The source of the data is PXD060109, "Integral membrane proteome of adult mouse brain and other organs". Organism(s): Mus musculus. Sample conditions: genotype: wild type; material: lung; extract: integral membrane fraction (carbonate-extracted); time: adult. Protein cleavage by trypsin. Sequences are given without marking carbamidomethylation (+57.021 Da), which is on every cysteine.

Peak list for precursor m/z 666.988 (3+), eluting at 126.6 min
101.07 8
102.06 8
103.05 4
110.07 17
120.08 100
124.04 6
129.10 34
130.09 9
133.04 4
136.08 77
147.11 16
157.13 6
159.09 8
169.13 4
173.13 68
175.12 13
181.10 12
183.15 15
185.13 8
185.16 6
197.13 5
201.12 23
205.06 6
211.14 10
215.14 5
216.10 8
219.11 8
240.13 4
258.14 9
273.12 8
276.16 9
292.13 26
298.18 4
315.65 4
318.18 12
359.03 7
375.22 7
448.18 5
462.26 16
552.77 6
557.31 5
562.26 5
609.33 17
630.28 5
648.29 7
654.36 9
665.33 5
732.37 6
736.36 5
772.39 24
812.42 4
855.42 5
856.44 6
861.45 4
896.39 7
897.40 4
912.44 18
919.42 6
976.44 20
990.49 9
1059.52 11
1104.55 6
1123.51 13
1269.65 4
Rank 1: SIYQSSPLFGM(+15.99)YFSVEK
Confidence: almost certain
PTMs: oxidation on M11
Elemental formula: C93H135N19O28S
Monoisotopic mass: 1997.9445 Da
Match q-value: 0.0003
Protein match: Mitochondrial amidoxime reducing component 2 (Mtarc2, Q922Q1)
Neutral mass: 1997.942 Da
Order taken from the database: S1-I2, Y3-L8
Explained peaks: 147.11 y1+ | 276.16 y2+ | 375.22 y3+ | 462.26 y4+ | 609.33 y5+ | 772.39 y6+ | 919.42 y7+ | 976.44 y8+ | 1123.51 y9+ | 562.26 y9++ | 201.12 b2+ | 129.10 y1-H2O+ | 130.09 y1-NH3+ | 258.14 y2-H2O+ | 855.42 y7-CH4SO+ | 912.44 y8-CH4SO+ | 1059.52 y9-CH4SO+ | 1269.65 y11-CH4SO+ | 648.29 b6-H2O+ | 173.13 a2+ | 183.15 int(PL-CO) | 205.06 int(GM(+15.99)) | 211.14 int(PL) | 216.10 int(QS) | 292.13 int(YQ) | 298.18 int(SPL) | 318.18 int(LFG) | 101.07 immonium Q | 102.06 immonium E | 120.08 immonium F | 136.08 immonium Y